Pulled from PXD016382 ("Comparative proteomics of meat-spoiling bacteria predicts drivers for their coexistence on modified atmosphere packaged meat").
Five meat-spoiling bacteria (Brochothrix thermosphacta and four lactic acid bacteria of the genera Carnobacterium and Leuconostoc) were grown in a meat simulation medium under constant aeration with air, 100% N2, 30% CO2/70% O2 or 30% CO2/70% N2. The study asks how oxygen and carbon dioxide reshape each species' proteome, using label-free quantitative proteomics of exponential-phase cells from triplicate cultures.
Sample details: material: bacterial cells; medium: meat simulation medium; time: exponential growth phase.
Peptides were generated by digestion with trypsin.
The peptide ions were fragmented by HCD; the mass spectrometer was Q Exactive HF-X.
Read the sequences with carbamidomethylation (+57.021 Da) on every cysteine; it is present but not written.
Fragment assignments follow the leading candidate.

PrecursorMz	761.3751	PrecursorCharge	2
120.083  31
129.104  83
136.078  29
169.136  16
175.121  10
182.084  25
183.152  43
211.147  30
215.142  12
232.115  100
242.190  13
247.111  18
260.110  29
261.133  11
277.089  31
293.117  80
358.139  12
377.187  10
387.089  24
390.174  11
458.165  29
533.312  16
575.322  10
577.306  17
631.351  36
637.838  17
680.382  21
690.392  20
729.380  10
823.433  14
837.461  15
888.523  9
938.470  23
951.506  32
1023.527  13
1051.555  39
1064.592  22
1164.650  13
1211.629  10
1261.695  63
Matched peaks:
182.084: y1 +Y
458.165: y3 +M[+15.9949]E
242.190: b2 +IK
577.306: b5 +GYD
690.392: b6 +I
837.461: b7 +F
951.506: b8 +N
1064.592: b9 +L
1211.629: b10 +M[+15.9949]
293.117: y2-H2O
729.380: precursor-CH4SO^2
390.174: int LM[+15.9949]E
120.083: immonium F
136.078: immonium Y
Hits:
1. IKGYDIFNLM[+15.9949]EY: fairly high, 90%
PTMs: oxidation on M10; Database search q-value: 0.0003; Source protein: Adenine phosphoribosyltransferase (apt, A0AAW9JNY2); Location: 159-170; Measured neutral mass: 1520.736 Da; Order not fixed by the main ion series: I1-K2, G3-D5